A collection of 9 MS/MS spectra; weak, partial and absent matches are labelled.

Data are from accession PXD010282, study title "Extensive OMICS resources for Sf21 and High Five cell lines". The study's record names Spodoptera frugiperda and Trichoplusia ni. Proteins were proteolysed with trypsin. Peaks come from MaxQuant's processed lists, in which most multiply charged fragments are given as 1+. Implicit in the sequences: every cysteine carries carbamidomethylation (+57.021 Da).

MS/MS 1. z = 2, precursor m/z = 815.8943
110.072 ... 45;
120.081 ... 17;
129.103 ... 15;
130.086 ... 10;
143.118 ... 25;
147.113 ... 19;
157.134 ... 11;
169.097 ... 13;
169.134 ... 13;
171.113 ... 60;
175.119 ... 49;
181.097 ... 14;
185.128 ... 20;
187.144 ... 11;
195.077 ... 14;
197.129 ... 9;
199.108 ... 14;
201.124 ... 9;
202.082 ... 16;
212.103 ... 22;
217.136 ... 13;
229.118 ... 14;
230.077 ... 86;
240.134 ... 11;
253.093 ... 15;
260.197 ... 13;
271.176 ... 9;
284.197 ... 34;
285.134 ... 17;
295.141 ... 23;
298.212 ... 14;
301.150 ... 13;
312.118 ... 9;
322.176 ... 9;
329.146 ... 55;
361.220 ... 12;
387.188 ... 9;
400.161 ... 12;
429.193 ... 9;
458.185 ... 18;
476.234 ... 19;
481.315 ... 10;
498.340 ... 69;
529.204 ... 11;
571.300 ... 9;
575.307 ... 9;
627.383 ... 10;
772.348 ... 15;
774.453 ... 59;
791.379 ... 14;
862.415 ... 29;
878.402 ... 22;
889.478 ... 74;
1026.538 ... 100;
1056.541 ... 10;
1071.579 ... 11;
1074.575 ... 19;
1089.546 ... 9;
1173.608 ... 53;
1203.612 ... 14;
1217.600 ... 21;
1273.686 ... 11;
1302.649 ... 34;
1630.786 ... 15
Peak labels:
| m/z | ion |
|---|---|
| 175.119 | y1 +R |
| 498.340 | y4 +PII |
| 627.383 | y5 +E |
| 774.453 | y6 +F |
| 889.478 | y7 +D |
| 1026.538 | y8 +H |
| 1173.608 | y9 +F |
| 1302.649 | y10 +E |
| 230.077 | b2 +ND |
| 329.146 | b3 +V |
| 458.185 | b4 +E |
| 271.176 | y2-NH3 |
| 481.315 | y4-NH3 |
| 312.118 | b3-NH3 |
| 202.082 | a2 |
| 301.150 | a3 |
| 1630.786 | p |
| 201.124 | int VE-CO |
| 229.118 | int VE |
| 253.093 | int HD |
| 285.134 | int FH |
| 400.161 | int FHD |
| 529.204 | int EFHD |
| 110.072 | imm(H) |
| 120.081 | imm(F) |
Putative IDs:
1) NDVEFHDFEPIIR (confidence 99%)
PTMs: none
Elemental formula: C74H107N19O23
Intensity explained: 57%
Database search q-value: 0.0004

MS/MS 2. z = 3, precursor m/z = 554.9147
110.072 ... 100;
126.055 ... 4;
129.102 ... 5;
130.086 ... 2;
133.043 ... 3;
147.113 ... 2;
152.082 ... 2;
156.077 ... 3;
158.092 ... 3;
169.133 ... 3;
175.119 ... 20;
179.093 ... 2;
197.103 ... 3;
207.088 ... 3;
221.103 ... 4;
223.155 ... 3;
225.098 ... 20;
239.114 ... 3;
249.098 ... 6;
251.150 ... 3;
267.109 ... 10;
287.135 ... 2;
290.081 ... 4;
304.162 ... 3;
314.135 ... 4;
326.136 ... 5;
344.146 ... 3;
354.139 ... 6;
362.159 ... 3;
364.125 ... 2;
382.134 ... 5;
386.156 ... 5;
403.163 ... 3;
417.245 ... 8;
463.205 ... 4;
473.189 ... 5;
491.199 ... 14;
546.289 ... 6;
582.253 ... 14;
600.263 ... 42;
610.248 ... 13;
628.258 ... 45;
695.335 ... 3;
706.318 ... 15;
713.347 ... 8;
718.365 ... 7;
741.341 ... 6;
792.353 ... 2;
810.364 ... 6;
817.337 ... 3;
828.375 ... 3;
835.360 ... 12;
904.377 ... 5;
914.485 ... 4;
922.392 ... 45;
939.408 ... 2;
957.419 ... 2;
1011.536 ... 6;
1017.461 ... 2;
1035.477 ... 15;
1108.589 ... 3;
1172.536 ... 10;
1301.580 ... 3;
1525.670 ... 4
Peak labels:
| m/z | ion |
|---|---|
| 175.119 | y1 +R |
| 304.162 | y2 +E |
| 417.245 | y3 +L |
| 546.289 | y4 +E |
| 706.318 | y5 +C |
| 835.360 | y6 +E |
| 922.392 | y7 +S |
| 1035.477 | y8 +L |
| 1172.536 | y9 +H |
| 1301.580 | y10 +E |
| 1525.670 | y12 +SH |
| 225.098 | b2 +HS |
| 362.159 | b3 +H |
| 491.199 | b4 +E |
| 628.258 | b5 +H |
| 741.341 | b6 +L |
| 828.375 | b7 +S |
| 957.419 | b8 +E |
| 158.092 | y1-NH3 |
| 287.135 | y2-NH3 |
| 904.377 | y7-H2O |
| 1017.461 | y8-H2O |
| 207.088 | b2-H2O |
| 344.146 | b3-H2O |
| 473.189 | b4-H2O |
| 610.248 | b5-H2O |
| 810.364 | b7-H2O |
| 939.408 | b8-H2O |
| 197.103 | a2 |
| 463.205 | a4 |
| 600.263 | a5 |
| 713.347 | a6 |
| 223.155 | int HL-CO |
| 239.114 | int HE-CO |
| 249.098 | int HE-H2O |
| 251.150 | int HL |
| 267.109 | int HE |
| 290.081 | int EC |
| 354.139 | int SHE |
| 403.163 | int CEL |
| 110.072 | imm(H) |
| 133.043 | imm(C(cam)) |
Putative IDs:
1) HSHEHLSECELER (confidence 99%)
PTMs: only the fixed ones
Elemental formula: C67H103N23O25S
Intensity explained: 84%
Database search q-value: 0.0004

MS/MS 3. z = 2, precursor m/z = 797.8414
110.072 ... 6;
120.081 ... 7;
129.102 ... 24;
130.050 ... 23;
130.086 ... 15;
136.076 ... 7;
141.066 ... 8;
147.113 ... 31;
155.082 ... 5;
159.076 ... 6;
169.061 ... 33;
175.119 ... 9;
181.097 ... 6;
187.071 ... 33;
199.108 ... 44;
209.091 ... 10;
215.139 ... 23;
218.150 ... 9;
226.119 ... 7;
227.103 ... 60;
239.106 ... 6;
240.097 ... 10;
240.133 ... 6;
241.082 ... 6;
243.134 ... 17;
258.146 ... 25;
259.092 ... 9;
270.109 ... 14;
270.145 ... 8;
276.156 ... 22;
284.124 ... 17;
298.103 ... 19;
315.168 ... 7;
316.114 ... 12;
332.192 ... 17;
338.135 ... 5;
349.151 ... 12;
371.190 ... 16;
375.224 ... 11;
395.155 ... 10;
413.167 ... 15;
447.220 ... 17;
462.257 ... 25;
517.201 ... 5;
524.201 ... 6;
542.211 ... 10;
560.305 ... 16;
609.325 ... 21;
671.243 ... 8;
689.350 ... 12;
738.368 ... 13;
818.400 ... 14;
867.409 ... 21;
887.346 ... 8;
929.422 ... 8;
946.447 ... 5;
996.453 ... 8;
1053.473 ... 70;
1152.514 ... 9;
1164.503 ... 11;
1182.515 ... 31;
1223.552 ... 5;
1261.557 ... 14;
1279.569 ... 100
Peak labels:
| m/z | ion |
|---|---|
| 147.113 | y1 +K |
| 276.156 | y2 +E |
| 375.224 | y3 +V |
| 462.257 | y4 +S |
| 609.325 | y5 +F |
| 738.368 | y6 +E |
| 867.409 | y7 +E |
| 996.453 | y8 +E |
| 1053.473 | y9 +G |
| 1182.515 | y10 +E |
| 1279.569 | y11 +P |
| 187.071 | b2 +EG |
| 316.114 | b3 +E |
| 413.167 | b4 +P |
| 542.211 | b5 +E |
| 129.102 | y1-H2O |
| 130.086 | y1-NH3 |
| 258.146 | y2-H2O |
| 1164.503 | y10-H2O |
| 1261.557 | y11-H2O |
| 169.061 | b2-H2O |
| 298.103 | b3-H2O |
| 395.155 | b4-H2O |
| 524.201 | b5-H2O |
| 159.076 | a2 |
| 199.108 | int EP-CO |
| 209.091 | int EP-H2O |
| 227.103 | int EP |
| 241.082 | int EE-H2O |
| 259.092 | int EE |
| 284.124 | int GEP |
| 120.081 | imm(F) |
Putative IDs:
1) EGEPEGEEEFSVEK (confidence 99%)
PTMs: none
Elemental formula: C67H99N15O30
Intensity explained: 69%
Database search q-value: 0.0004
Protein match: Heterochromatin protein 1 (LOC118274466, A0A2H1V4I1)
Organism: Spodoptera frugiperda

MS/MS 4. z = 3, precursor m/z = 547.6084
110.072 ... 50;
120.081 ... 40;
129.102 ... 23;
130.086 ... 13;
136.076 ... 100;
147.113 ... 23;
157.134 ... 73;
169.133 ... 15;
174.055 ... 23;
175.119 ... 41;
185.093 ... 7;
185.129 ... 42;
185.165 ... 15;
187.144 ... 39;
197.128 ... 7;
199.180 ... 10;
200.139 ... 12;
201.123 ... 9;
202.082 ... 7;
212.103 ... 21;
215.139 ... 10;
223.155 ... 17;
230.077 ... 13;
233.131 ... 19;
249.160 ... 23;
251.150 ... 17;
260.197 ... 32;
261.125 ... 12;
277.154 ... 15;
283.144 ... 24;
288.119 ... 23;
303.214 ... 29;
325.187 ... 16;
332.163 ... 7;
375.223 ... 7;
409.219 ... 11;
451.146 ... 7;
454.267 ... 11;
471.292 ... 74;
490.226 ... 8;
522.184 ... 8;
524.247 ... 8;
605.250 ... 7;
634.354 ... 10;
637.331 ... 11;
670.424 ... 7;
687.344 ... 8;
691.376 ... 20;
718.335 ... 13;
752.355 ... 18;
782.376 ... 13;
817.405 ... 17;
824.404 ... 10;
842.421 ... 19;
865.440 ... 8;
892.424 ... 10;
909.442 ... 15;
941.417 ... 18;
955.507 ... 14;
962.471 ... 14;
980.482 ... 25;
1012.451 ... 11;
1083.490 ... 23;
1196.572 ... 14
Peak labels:
| m/z | ion |
|---|---|
| 175.119 | y1 +R |
| 303.214 | y2 +K |
| 941.417 | y7 |
| 1012.451 | y8 +A |
| 1083.490 | y9 +A |
| 1196.572 | y10 +L |
| 185.129 | b2 +AL |
| 332.163 | b3 +M[+15.9949] |
| 157.134 | a2 |
| 120.081 | imm(F) |
Putative IDs:
1) ALM[+15.9949]ILAASCEFDKR (confidence 60%)
2) AIM[+15.9949]ILAASCEFDKR (confidence 40%)
The I/L forms fit the peaks equally well.

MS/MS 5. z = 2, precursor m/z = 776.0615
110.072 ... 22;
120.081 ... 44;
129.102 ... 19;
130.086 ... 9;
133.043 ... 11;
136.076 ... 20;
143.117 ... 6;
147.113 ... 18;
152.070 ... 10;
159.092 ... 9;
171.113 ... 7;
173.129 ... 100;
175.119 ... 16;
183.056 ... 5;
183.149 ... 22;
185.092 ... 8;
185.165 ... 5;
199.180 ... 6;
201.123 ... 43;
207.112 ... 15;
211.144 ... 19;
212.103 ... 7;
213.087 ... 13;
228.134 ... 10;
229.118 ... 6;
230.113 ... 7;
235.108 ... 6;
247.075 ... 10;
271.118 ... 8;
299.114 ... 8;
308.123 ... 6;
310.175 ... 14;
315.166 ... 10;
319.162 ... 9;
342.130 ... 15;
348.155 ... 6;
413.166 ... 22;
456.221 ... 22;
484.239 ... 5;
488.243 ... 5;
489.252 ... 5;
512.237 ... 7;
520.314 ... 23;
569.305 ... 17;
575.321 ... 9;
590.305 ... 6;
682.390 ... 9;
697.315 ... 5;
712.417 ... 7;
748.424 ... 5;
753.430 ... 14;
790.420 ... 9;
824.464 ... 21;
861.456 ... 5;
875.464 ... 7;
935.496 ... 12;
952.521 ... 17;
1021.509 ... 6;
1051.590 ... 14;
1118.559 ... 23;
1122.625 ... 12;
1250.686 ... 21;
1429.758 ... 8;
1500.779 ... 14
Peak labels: no ion series assigned
Putative IDs: unassigned

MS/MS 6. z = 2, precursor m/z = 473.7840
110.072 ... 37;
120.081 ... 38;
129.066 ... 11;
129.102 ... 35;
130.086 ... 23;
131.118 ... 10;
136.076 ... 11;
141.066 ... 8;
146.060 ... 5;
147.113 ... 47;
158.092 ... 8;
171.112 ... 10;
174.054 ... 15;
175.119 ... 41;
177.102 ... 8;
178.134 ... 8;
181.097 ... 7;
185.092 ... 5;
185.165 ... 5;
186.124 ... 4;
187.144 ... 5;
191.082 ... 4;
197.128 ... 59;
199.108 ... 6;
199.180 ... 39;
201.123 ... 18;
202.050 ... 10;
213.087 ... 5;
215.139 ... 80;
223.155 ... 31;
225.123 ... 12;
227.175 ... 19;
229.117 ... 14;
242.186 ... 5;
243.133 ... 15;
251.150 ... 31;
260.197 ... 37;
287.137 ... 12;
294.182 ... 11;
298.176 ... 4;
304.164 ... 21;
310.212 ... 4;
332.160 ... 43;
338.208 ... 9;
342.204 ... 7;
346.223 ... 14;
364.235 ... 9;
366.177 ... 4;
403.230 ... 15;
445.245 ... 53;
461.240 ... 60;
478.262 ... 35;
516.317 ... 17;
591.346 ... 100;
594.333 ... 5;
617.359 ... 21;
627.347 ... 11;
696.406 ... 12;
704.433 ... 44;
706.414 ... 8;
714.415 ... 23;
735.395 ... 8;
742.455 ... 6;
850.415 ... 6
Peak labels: no ion series assigned
Putative IDs: unidentified

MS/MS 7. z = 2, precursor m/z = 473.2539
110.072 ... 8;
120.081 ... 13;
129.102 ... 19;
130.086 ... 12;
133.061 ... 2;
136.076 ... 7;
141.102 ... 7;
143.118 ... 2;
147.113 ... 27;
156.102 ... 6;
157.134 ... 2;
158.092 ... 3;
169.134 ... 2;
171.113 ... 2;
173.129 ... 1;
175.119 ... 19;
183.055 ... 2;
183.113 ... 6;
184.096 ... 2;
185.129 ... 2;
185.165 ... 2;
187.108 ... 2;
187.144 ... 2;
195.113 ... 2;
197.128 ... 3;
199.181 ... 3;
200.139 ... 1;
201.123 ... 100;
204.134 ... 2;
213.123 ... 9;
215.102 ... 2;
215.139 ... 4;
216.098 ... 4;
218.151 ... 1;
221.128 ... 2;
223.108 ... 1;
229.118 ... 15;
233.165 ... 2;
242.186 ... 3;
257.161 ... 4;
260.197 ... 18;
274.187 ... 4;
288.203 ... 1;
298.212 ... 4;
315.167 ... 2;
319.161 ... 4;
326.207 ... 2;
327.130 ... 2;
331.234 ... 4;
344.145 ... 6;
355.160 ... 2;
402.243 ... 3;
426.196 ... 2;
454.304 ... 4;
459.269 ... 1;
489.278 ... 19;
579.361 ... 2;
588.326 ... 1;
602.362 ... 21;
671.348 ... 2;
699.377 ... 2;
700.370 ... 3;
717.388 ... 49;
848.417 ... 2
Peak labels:
| m/z | ion |
|---|---|
| 175.119 | y1 +R |
| 274.187 | y2 +V |
| 402.243 | y3 +Q |
| 489.278 | y4 +S |
| 602.362 | y5 +L |
| 717.388 | y6 +D |
| 229.118 | b2 +DI |
| 344.145 | b3 +D |
| 158.092 | y1-NH3 |
| 257.161 | y2-NH3 |
| 699.377 | y6-H2O |
| 201.123 | a2 |
| 216.098 | int SQ |
| 315.167 | int SQV |
Putative IDs:
1) DIDLSQVR (confidence 95%)
PTMs: none
Elemental formula: C39H68N12O15
Intensity explained: 53%
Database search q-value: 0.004

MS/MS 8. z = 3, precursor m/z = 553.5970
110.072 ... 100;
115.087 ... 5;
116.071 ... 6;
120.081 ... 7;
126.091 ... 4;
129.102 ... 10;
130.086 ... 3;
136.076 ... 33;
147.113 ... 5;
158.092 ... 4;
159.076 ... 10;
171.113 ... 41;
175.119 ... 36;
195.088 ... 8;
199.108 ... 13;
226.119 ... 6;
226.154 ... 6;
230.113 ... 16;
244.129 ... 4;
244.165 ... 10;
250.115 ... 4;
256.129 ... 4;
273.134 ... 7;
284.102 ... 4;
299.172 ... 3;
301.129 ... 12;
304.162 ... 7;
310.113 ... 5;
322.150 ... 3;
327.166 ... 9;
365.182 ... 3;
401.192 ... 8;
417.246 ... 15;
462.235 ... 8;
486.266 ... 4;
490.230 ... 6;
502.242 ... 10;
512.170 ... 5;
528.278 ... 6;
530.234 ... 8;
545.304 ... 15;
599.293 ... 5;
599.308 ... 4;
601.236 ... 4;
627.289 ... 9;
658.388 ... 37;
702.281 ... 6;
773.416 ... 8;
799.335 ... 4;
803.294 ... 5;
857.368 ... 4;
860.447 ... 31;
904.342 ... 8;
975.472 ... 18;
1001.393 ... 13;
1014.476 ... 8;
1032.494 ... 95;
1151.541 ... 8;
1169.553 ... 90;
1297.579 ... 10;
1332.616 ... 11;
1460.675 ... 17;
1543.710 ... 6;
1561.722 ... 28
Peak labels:
| m/z | ion |
|---|---|
| 147.113 | y1 +K |
| 244.165 | y2 +P |
| 304.162 | y5^2 +FDT |
| 401.192 | b7^2 |
| 129.102 | y1-H2O |
| 130.086 | y1-NH3 |
| 226.154 | y2-H2O |
| 599.293 | y10-H2O^2 |
| 110.072 | imm(H) |
| 120.081 | imm(F) |
Putative IDs:
1) IENSDKNNHFDTPK (confidence 40%)

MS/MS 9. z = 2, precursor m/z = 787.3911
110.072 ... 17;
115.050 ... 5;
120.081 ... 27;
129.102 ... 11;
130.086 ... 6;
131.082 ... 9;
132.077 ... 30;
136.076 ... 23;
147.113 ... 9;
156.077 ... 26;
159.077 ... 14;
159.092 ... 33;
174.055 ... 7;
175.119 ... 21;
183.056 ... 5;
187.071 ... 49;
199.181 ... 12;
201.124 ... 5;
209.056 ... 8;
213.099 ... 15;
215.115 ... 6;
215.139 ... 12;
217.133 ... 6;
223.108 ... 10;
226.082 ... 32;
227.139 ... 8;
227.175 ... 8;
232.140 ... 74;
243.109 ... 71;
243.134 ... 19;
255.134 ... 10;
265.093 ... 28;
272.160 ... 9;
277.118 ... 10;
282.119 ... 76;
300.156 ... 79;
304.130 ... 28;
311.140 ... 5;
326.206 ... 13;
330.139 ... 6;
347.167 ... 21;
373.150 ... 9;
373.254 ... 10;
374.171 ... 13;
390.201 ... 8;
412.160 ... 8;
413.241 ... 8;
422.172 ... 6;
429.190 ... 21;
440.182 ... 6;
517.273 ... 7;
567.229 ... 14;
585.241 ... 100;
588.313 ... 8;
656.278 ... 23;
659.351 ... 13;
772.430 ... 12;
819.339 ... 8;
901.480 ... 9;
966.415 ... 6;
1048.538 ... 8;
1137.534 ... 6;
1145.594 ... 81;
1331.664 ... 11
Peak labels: no ion series assigned
Putative IDs: unidentified